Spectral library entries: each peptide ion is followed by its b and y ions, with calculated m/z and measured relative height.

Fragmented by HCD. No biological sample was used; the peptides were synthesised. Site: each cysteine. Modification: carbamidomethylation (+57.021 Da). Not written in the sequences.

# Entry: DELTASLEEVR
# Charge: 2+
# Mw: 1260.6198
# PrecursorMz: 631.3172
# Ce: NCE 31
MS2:
- {175.119, 8} <y(1)>
- {245.077, 100} <b(2)>
- {274.187, 14} <y(2)>
- {358.161, 18} <b(3)>
- {403.230, 8} <y(3)>
- {459.209, 11} <b(4)>
- {530.246, 2} <b(5)>
- {532.273, 18} <y(4)>
- {645.357, 18} <y(5)>
- {732.389, 66} <y(6)>
- {803.426, 77} <y(7)>
- {904.473, 97} <y(8)>
- {1017.557, 23} <y(9)>
//

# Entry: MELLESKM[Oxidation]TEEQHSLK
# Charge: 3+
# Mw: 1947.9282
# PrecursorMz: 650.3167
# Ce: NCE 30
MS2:
- {147.113, 7} <y(1)>
- {260.197, 4} <y(2)>
- {261.090, 96} <b(2)>
- {347.229, 11} <y(3)>
- {374.174, 34} <b(3)>
- {484.288, 7} <y(4)>
- {487.258, 4} <b(4)>
- {559.761, 5} <y(9)++>
- {612.346, 6} <y(5)>
- {616.301, 1} <b(5)>
- {623.808, 8} <y(10)++>
- {667.324, 33} <y(11)++>
- {731.846, 42} <y(12)++>
- {741.389, 14} <y(6)>
- {788.388, 70} <y(13)++>
- {844.930, 100} <y(14)++>
- {870.432, 7} <y(7)>
- {909.451, 39} <y(15)++>
- {971.479, 10} <y(8)>
- {1118.515, 9} <y(9)>
- {1333.642, 1} <y(11)>
//

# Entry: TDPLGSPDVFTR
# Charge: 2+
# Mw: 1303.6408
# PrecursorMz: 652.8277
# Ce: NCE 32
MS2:
- {175.119, 4} <y(1)>
- {217.082, 9} <b(2)>
- {276.167, 1} <y(2)>
- {314.135, 9} <b(3)>
- {367.695, 3} <y(6)++>
- {423.235, 4} <y(3)>
- {427.219, 2} <b(4)>
- {484.240, 3} <b(5)>
- {496.264, 1} <y(9)++>
- {522.303, 18} <y(4)>
- {544.790, 37} <y(10)++>
- {571.272, 4} <b(6)>
- {637.330, 2} <y(5)>
- {734.383, 48} <y(6)>
- {821.415, 17} <y(7)>
- {878.437, 100} <y(8)>
- {991.521, 26} <y(9)>
- {1088.573, 14} <y(10)>
//

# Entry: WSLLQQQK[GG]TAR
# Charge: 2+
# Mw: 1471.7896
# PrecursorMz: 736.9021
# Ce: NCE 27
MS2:
- {175.119, 12} <y(1)>
- {246.156, 11} <y(2)>
- {274.119, 21} <b(2)>
- {347.204, 19} <y(3)>
- {387.203, 24} <b(3)>
- {487.262, 8} <y(7)++>
- {500.287, 12} <b(4)>
- {543.804, 18} <y(8)++>
- {589.342, 18} <y(4)>
- {600.346, 32} <y(9)++>
- {628.345, 5} <b(5)>
- {643.862, 10} <y(10)++>
- {717.400, 35} <y(5)>
- {845.459, 71} <y(6)>
- {973.517, 100} <y(7)>
- {1086.601, 52} <y(8)>
- {1126.600, 5} <b(8)>
- {1199.686, 15} <y(9)>
- {1286.718, 10} <y(10)>
- {1298.685, 4} <b(10)>
//

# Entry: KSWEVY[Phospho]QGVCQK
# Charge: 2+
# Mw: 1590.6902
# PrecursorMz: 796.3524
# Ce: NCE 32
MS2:
- {147.113, 22} <y(1)>
- {216.134, 17} <b(2)>
- {275.171, 19} <y(2)>
- {402.214, 16} <b(3)>
- {435.202, 100} <y(3)>
- {529.721, 2} <b(8)++>
- {531.256, 25} <b(4)>
- {534.270, 14} <y(4)>
- {591.292, 59} <y(5)>
- {630.325, 31} <b(5)>
- {688.789, 10} <y(10)++>
- {719.350, 32} <y(6)>
- {732.305, 3} <y(11)++>
- {873.354, 17} <b(6)>
- {962.380, 98} <y(7)>
- {1001.413, 15} <b(7)>
- {1058.434, 23} <b(8)>
- {1061.449, 74} <y(8)>
- {1157.503, 44} <b(9)>
- {1190.491, 23} <y(9)>
- {1317.533, 15} <b(10)>
- {1376.570, 28} <y(10)>
- {1445.592, 11} <b(11)>
- {1463.603, 39} <y(11)>
//

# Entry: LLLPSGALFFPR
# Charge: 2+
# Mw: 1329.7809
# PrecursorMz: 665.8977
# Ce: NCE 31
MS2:
- {227.175, 63} <b(2)>
- {272.172, 4} <y(2)>
- {340.259, 4} <b(3)>
- {419.240, 5} <y(3)>
- {496.272, 60} <y(9)++>
- {552.814, 12} <y(10)++>
- {566.309, 10} <y(4)>
- {679.393, 8} <y(5)>
- {750.430, 4} <y(6)>
- {807.451, 21} <y(7)>
- {894.483, 27} <y(8)>
- {991.536, 100} <y(9)>
- {1104.620, 10} <y(10)>
//